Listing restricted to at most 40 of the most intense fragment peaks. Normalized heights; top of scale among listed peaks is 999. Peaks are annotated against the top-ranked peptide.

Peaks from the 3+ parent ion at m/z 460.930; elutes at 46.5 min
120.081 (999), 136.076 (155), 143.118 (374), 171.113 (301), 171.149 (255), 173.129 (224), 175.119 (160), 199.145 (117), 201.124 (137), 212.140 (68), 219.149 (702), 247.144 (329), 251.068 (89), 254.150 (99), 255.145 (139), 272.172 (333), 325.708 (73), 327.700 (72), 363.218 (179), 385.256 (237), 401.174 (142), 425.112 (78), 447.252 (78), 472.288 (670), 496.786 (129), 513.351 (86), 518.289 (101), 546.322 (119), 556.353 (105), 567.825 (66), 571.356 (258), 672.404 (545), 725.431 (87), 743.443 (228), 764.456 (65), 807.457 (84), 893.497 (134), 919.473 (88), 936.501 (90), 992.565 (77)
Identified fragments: -
Call: no peptide assigned

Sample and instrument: Protein digestion was performed with trypsin.